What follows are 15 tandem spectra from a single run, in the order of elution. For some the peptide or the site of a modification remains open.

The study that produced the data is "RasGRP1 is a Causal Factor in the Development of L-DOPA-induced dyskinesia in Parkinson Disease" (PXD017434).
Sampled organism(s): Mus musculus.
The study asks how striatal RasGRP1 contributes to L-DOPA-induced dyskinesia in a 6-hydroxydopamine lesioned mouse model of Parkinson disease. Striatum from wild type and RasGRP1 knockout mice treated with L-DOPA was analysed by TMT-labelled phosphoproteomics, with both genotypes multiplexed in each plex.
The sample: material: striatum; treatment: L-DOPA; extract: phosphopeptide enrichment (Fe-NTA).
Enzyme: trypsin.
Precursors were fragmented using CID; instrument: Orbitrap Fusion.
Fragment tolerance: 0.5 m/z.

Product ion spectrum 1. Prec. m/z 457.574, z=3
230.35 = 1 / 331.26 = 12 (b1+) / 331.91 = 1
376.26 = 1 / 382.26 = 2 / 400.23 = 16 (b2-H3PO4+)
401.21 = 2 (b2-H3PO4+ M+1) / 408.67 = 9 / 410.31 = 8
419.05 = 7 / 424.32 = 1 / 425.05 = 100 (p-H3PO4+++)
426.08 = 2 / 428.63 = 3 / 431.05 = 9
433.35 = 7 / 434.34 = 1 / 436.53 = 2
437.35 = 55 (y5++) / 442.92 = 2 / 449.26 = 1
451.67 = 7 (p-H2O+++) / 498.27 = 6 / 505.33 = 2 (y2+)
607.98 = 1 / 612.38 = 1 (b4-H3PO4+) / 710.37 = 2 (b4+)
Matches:
1. [TMT6plex]-TS[Phospho]PDREK[TMT6plex] | 0.85
2. [TMT6plex]-T[Phospho]SPDREK[TMT6plex] | 0.10
The doubt is over which residue is modified.

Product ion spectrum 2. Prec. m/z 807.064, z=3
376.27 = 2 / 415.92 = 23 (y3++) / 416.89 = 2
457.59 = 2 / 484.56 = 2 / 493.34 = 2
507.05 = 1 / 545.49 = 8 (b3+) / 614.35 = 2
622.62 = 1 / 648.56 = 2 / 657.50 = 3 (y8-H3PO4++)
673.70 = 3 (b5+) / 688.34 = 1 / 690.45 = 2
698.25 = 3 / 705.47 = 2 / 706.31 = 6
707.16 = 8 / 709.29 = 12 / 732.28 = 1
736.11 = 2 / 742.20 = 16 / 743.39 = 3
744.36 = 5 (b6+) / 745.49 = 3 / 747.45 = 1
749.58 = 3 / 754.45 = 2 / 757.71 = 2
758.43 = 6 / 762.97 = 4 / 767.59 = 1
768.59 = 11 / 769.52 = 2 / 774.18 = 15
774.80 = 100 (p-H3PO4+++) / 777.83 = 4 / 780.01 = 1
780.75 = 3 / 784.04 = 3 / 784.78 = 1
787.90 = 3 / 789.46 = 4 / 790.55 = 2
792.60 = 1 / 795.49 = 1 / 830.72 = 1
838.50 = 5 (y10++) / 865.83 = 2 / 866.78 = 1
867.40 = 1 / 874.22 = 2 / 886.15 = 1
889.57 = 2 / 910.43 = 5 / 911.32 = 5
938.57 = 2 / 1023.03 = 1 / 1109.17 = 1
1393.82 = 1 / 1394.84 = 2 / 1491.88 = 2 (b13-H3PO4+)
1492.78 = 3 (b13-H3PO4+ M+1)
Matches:
1. [TMT6plex]-AEDGAAPS[Phospho]PSSET[Phospho]PK[TMT6plex]K[TMT6plex] | 0.65
2. [TMT6plex]-AEDGAAPSPS[Phospho]SET[Phospho]PK[TMT6plex]K[TMT6plex] | 0.15
3. [TMT6plex]-AEDGAAPS[Phospho]PSS[Phospho]ETPK[TMT6plex]K[TMT6plex] | 0.10
The doubt is over which residue is modified.

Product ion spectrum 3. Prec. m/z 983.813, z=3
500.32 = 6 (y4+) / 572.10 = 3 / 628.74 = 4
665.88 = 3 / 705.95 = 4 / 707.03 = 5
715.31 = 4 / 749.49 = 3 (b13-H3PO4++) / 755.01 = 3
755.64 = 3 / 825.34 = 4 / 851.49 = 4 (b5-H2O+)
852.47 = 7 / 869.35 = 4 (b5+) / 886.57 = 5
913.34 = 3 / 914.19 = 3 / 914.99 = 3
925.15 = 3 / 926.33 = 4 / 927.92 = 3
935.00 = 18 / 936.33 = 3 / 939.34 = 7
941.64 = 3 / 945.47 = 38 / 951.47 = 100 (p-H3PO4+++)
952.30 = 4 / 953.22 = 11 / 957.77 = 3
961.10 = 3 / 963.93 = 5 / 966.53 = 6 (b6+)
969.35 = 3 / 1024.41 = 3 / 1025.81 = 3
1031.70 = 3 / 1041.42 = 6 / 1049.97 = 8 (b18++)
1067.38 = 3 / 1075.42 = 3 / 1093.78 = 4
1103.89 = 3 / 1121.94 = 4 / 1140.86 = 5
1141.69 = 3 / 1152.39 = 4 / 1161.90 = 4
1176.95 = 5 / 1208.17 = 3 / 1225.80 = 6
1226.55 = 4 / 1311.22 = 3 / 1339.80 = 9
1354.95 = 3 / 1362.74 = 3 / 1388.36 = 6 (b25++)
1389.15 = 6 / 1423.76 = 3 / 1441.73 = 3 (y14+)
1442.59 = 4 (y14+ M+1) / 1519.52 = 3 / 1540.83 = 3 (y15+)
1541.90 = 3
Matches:
1. [TMT6plex]-SRSQT[Phospho]PLSTAAVSSQDTASHGAPLDR | 0.35
2. [TMT6plex]-SRS[Phospho]QTPLSTAAVSSQDTASHGAPLDR | 0.30
3. [TMT6plex]-S[Phospho]RSQTPLSTAAVSSQDTASHGAPLDR | 0.10
4. [TMT6plex]-SRSQTPLS[Phospho]TAAVSSQDTASHGAPLDR | 0.05
The doubt is over which residue is modified.

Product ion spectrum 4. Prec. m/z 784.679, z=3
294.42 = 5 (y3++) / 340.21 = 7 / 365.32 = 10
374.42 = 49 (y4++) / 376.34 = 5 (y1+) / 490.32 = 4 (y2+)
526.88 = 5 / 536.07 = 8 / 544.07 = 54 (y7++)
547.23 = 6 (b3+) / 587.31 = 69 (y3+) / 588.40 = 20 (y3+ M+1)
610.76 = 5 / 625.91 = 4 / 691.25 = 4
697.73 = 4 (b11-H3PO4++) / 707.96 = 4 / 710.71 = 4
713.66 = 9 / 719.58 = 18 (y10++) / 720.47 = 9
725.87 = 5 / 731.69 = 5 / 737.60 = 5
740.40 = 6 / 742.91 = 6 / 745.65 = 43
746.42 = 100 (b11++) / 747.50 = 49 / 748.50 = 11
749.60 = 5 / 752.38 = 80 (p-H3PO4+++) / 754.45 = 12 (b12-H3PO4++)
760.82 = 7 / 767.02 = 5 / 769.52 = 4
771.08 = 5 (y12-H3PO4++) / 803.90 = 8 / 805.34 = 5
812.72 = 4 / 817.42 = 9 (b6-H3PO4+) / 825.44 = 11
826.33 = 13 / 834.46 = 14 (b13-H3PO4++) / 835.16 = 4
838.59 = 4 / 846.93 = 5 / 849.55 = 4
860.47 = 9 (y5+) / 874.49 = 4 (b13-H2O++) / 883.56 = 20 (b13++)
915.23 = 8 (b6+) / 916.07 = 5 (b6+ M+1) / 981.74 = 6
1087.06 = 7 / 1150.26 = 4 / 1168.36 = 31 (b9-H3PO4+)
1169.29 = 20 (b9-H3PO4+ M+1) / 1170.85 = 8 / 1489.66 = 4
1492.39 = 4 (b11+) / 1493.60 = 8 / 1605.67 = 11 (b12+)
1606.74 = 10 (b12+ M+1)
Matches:
1. [TMT6plex]-SETS[Phospho]SNPSS[Phospho]PEIC[Carbamidomethyl]PNK[TMT6plex] | 0.40
2. [TMT6plex]-SETSS[Phospho]NPSS[Phospho]PEIC[Carbamidomethyl]PNK[TMT6plex] | 0.20
3. [TMT6plex]-SETS[Phospho]SNPS[Phospho]SPEIC[Carbamidomethyl]PNK[TMT6plex] | 0.10
4. [TMT6plex]-SETSSNPS[Phospho]S[Phospho]PEIC[Carbamidomethyl]PNK[TMT6plex] | 0.05
The doubt is over which residue is modified.

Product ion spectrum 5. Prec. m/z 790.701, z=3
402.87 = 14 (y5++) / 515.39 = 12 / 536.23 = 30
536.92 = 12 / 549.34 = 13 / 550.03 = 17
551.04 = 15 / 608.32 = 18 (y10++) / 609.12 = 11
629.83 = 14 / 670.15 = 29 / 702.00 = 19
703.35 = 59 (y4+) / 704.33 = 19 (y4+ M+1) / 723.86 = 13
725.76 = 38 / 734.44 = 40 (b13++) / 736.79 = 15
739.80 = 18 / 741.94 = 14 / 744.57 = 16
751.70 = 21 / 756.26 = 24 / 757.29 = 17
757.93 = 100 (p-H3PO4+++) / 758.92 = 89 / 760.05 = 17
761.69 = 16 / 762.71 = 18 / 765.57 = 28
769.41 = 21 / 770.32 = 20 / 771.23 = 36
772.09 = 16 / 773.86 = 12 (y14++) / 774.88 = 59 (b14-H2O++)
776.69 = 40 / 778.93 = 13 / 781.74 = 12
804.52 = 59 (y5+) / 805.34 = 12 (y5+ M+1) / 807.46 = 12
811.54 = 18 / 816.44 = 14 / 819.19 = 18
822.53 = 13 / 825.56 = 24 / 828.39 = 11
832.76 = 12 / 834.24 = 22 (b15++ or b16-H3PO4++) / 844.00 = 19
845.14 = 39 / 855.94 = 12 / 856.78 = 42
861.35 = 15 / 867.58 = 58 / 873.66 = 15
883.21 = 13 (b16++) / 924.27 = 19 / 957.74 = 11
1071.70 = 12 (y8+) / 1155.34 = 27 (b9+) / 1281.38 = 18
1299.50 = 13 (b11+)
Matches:
1. [TMT6plex]-SS[Phospho]S[Phospho]SSSSGVGSPAVTPTEK[TMT6plex] | 0.10
2. [TMT6plex]-SS[Phospho]SSSSS[Phospho]GVGSPAVTPTEK[TMT6plex] | 0.05
3. [TMT6plex]-SS[Phospho]SS[Phospho]SSSGVGSPAVTPTEK[TMT6plex] | 0.05
4. [TMT6plex]-SSSS[Phospho]SSS[Phospho]GVGSPAVTPTEK[TMT6plex] | 0.05
The doubt is over which residue is modified.

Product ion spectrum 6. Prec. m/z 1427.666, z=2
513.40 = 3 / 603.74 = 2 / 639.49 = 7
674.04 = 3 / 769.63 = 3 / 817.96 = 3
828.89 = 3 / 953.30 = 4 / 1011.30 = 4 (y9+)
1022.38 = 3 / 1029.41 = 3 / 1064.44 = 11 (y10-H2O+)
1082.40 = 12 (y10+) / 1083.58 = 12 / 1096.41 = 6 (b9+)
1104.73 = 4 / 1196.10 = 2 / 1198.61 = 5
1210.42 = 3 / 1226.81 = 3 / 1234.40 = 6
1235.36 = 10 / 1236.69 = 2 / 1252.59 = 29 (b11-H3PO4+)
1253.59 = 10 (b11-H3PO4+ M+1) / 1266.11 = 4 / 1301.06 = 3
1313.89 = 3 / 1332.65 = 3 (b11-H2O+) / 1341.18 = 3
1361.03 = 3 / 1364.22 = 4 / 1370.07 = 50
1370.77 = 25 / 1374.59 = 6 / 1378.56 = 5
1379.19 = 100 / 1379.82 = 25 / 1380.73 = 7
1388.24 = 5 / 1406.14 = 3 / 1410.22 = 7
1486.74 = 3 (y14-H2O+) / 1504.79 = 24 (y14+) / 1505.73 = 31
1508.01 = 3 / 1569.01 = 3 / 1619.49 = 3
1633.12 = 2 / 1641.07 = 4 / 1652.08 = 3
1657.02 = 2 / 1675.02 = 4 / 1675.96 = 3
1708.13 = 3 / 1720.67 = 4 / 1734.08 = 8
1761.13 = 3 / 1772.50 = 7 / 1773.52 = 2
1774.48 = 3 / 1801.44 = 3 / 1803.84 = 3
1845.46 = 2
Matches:
1. [TMT6plex]-ETAAAHQASSS[Phospho]PPIDAATAEPYGFR | 0.85

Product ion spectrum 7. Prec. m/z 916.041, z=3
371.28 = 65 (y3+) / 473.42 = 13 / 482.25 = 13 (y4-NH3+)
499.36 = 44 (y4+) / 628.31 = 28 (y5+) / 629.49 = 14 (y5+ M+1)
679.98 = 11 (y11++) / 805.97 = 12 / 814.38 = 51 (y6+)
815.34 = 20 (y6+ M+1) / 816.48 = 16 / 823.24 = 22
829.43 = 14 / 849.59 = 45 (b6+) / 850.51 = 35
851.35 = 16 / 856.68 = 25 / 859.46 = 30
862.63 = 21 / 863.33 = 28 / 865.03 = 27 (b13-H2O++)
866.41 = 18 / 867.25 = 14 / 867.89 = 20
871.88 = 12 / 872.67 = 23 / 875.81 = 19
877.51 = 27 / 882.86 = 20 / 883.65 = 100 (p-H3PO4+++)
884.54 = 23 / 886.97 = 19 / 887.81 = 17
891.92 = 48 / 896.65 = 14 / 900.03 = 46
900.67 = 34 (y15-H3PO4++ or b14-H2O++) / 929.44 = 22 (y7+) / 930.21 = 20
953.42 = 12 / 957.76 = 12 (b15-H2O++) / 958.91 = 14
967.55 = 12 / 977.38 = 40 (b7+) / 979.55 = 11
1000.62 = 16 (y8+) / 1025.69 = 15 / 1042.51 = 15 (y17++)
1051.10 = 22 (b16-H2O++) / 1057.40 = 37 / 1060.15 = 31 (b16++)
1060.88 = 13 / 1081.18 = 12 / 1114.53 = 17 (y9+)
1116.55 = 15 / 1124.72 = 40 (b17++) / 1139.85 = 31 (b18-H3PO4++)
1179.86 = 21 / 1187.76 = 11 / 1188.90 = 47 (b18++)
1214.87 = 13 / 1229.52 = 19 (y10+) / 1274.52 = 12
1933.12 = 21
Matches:
1. [TMT6plex]-SADC[Carbamidomethyl]SVQT[Phospho]DDEDNADWEQPVR | 0.60
2. [TMT6plex]-SADC[Carbamidomethyl]S[Phospho]VQTDDEDNADWEQPVR | 0.35
The doubt is over which residue is modified.

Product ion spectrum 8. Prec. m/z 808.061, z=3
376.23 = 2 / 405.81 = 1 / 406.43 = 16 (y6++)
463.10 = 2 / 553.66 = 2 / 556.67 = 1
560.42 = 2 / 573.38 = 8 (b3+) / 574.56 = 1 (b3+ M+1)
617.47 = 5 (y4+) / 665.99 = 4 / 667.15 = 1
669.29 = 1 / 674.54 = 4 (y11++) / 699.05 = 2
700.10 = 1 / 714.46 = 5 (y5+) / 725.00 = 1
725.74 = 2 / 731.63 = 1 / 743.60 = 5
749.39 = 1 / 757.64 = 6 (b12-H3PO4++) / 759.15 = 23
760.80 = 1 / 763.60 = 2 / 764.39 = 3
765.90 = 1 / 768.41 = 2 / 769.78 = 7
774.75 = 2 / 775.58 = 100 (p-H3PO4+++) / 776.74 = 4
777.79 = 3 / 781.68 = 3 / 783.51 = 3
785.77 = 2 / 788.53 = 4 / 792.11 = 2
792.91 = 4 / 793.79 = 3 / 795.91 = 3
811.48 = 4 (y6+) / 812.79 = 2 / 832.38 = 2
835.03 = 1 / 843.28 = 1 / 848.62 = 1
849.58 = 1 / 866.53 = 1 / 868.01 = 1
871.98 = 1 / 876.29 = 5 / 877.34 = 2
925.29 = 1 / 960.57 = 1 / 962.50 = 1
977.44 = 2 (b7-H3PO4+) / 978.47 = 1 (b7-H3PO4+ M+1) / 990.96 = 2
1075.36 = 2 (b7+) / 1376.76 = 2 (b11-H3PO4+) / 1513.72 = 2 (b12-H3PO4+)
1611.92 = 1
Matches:
1. [TMT6plex]-DLDGS[Phospho]YDQLTGHPPGPSK[TMT6plex] | 0.99

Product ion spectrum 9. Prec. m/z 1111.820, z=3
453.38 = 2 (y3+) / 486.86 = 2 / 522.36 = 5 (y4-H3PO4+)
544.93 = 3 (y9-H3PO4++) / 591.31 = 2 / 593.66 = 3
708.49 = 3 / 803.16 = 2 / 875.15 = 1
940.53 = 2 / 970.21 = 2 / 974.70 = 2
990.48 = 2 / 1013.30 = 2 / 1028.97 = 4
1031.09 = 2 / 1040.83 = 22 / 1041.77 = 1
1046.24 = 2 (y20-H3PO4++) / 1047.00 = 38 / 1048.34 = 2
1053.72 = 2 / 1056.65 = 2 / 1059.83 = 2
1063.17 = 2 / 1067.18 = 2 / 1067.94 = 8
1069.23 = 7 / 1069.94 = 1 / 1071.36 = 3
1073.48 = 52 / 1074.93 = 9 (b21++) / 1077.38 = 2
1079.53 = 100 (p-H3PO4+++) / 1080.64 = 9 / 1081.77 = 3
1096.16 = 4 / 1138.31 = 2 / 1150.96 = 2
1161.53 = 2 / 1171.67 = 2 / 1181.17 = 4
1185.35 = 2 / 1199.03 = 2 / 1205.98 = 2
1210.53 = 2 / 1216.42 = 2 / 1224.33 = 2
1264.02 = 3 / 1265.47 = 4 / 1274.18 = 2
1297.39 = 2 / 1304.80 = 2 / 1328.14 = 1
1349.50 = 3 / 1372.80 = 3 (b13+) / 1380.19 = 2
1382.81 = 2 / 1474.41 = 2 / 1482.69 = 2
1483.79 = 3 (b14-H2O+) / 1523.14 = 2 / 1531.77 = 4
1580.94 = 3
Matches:
1. [TMT6plex]-AEGATLSNATGAVESTSQAGDRGSVS[Phospho]S[Phospho]YDR | 0.15
2. [TMT6plex]-AEGATLSNATGAVESTSQAGDRGS[Phospho]VSS[Phospho]YDR | 0.15
3. [TMT6plex]-AEGATLSNATGAVESTSQAGDRGS[Phospho]VS[Phospho]SYDR | 0.15
4. [TMT6plex]-AEGATLSNATGAVESTSQAGDRGSVS[Phospho]SY[Phospho]DR | 0.05
The doubt is over which residue is modified.

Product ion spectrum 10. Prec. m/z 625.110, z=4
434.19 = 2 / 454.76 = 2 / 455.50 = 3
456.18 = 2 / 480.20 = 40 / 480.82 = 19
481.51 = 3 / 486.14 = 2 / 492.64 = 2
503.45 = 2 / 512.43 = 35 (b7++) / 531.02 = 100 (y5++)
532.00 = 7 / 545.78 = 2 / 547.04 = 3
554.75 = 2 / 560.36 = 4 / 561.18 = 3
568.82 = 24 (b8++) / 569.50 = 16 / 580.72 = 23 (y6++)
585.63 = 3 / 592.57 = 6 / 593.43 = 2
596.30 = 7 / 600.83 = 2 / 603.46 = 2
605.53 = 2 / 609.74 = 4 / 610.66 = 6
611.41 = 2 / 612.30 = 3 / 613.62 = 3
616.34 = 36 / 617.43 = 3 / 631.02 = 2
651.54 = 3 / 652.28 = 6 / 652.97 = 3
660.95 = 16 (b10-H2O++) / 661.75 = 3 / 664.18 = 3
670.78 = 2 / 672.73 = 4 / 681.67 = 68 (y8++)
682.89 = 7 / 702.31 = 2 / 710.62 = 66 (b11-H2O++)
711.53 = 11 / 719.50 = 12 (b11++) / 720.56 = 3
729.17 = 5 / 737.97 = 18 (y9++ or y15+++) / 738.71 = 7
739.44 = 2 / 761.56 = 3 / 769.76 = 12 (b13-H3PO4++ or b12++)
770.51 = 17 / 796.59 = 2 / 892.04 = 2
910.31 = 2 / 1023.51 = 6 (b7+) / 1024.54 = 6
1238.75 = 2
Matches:
1. [TMT6plex]-GIS[Phospho]QTNLITTVTPEK[TMT6plex]K[TMT6plex] | 0.70
2. [TMT6plex]-GISQT[Phospho]NLITTVTPEK[TMT6plex]K[TMT6plex] | 0.30
The doubt is over which residue is modified.

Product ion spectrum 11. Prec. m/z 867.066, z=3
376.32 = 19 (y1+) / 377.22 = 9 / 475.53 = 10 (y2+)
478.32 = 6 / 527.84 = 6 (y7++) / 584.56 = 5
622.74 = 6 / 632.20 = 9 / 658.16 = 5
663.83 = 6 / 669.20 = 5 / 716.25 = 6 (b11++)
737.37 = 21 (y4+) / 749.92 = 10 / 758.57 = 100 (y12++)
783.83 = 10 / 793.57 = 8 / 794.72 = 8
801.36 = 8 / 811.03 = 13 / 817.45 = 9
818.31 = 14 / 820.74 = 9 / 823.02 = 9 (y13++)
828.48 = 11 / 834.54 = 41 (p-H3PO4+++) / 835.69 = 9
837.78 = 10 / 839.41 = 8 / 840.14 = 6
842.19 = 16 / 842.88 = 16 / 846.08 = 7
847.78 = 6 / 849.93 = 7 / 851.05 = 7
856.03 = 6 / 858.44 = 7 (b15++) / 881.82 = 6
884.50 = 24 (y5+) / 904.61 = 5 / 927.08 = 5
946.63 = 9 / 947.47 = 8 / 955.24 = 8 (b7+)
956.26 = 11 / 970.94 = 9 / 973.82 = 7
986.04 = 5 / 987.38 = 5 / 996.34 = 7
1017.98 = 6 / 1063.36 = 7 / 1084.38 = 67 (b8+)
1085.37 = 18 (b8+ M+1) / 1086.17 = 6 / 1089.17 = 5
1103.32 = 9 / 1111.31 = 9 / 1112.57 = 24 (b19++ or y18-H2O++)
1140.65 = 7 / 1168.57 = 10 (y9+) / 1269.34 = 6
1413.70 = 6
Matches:
1. [TMT6plex]-GASS[Phospho]PDMEPSYGGGLFDM[Oxidation]VK[TMT6plex] | 0.80
2. [TMT6plex]-GAS[Phospho]SPDMEPSYGGGLFDM[Oxidation]VK[TMT6plex] | 0.15
The doubt is over which residue is modified.

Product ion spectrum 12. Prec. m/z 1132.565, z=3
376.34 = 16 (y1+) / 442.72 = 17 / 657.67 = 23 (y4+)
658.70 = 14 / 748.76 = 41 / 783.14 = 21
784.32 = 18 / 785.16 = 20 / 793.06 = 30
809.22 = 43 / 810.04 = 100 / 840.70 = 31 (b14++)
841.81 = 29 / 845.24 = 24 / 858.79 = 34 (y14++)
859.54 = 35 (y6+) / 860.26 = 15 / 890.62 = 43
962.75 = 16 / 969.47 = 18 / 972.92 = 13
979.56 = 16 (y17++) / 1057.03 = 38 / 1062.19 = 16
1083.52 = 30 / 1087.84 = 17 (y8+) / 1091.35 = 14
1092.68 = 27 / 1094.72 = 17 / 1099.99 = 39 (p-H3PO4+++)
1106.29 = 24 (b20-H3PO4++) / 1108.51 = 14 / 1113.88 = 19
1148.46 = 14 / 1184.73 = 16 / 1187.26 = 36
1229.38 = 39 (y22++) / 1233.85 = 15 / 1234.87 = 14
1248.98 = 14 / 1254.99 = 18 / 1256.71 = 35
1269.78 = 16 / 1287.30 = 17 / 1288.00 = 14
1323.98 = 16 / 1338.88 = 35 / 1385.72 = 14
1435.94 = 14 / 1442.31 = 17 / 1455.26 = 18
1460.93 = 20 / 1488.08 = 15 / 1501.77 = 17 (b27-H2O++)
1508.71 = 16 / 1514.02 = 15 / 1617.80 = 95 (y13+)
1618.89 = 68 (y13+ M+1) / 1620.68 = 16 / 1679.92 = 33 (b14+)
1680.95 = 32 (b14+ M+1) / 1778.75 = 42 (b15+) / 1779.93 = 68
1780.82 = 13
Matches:
1. [TMT6plex]-QVS[Phospho]VTNDGSQLGALVPSEC[Carbamidomethyl]GDLSDPALK[TMT6plex] | 0.45
2. [TMT6plex]-QVSVTNDGS[Phospho]QLGALVPSEC[Carbamidomethyl]GDLSDPALK[TMT6plex] | 0.20
3. [TMT6plex]-QVSVT[Phospho]NDGSQLGALVPSEC[Carbamidomethyl]GDLSDPALK[TMT6plex] | 0.20
The doubt is over which residue is modified.

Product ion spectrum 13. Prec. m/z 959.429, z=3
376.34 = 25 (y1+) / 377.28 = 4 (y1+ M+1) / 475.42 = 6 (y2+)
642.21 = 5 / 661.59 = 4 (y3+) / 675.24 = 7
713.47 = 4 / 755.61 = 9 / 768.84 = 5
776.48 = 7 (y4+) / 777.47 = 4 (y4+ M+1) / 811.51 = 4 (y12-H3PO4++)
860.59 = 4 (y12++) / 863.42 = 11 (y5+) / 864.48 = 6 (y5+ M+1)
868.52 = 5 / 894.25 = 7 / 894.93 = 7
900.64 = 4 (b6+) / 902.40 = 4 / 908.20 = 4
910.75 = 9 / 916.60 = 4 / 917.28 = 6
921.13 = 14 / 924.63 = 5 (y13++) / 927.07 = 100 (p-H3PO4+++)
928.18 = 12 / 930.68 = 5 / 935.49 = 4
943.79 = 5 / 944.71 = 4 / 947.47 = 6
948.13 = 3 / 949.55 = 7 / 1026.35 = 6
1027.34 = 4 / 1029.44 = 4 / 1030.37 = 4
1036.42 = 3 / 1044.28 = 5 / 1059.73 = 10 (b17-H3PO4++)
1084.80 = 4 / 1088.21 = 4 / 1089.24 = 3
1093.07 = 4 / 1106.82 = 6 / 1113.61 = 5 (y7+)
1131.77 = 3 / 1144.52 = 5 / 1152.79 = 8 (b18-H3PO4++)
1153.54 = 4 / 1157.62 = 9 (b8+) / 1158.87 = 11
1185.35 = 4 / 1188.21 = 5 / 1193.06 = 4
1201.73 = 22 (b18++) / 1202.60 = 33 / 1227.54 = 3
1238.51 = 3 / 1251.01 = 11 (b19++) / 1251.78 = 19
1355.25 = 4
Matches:
1. [TMT6plex]-VAELEEEQSQGS[Phospho]S[Phospho]SYSDWVK[TMT6plex] | 0.30
2. [TMT6plex]-VAELEEEQS[Phospho]QGSS[Phospho]SYSDWVK[TMT6plex] | 0.15
3. [TMT6plex]-VAELEEEQS[Phospho]QGS[Phospho]SSYSDWVK[TMT6plex] | 0.15
4. [TMT6plex]-VAELEEEQSQGS[Phospho]SS[Phospho]YSDWVK[TMT6plex] | 0.10
The doubt is over which residue is modified.

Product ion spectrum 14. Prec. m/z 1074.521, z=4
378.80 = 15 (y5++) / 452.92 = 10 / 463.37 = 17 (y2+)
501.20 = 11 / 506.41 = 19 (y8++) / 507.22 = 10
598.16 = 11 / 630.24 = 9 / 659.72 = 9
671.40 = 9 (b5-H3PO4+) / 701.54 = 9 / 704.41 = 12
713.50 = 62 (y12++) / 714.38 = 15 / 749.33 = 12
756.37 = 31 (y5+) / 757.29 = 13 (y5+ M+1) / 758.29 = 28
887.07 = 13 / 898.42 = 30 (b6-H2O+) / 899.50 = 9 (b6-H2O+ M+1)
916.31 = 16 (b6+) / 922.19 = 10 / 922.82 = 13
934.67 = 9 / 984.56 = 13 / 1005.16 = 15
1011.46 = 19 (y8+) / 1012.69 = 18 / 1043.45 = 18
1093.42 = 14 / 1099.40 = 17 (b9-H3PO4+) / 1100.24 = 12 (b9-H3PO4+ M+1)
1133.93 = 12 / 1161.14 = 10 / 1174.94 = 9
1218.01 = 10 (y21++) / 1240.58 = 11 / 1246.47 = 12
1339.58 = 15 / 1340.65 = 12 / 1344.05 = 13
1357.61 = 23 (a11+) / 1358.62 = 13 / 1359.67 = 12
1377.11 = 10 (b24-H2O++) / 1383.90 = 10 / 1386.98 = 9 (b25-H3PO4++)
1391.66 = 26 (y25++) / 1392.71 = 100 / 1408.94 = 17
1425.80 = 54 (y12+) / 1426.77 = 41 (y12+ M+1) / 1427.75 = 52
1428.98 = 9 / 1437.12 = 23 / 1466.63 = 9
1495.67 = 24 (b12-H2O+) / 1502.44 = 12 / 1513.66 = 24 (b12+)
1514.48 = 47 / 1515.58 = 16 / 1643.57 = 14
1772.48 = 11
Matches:
1. [TMT6plex]-TS[Phospho]PSSFPSPSTQPPGPSWTATFDTVPMDAPTGPPVSK[TMT6plex] | 0.60
2. [TMT6plex]-TSPS[Phospho]SFPSPSTQPPGPSWTATFDTVPMDAPTGPPVSK[TMT6plex] | 0.15
3. [TMT6plex]-TSPSS[Phospho]FPSPSTQPPGPSWTATFDTVPMDAPTGPPVSK[TMT6plex] | 0.05
4. [TMT6plex]-T[Phospho]SPSSFPSPSTQPPGPSWTATFDTVPMDAPTGPPVSK[TMT6plex] | 0.05
The doubt is over which residue is modified.

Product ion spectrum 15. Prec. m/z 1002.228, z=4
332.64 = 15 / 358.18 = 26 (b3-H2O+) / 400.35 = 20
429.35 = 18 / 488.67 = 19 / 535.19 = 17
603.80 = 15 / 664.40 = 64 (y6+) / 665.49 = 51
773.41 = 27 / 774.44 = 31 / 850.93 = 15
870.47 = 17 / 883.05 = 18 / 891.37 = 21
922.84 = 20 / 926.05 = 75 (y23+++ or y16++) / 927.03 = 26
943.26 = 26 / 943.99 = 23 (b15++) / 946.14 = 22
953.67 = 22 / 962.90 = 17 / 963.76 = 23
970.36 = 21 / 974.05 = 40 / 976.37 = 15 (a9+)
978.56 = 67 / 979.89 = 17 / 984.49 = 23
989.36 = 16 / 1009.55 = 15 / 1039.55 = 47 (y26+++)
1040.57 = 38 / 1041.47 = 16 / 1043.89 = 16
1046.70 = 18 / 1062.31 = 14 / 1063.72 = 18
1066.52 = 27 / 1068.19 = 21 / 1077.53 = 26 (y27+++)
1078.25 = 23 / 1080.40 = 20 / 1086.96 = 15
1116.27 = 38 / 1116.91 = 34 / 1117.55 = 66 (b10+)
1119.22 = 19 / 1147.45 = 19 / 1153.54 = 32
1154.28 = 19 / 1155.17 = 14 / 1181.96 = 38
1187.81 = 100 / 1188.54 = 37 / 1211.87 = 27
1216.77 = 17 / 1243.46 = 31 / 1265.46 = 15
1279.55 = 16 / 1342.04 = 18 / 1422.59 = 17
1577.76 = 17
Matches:
1. [Acetyl]-MDSASQDINLNSPNK[TMT6plex]GVLS[Phospho]DFMTDVPVDPGVVHR | 0.15
2. [Acetyl]-MDSASQDINLNS[Phospho]PNK[TMT6plex]GVLSDFMTDVPVDPGVVHR | 0.15
3. [Acetyl]-MDS[Phospho]ASQDINLNSPNK[TMT6plex]GVLSDFMTDVPVDPGVVHR | 0.10
4. [Acetyl]-MDSASQDINLNSPNK[TMT6plex]GVLSDFMT[Phospho]DVPVDPGVVHR | 0.05
The doubt is over which residue is modified.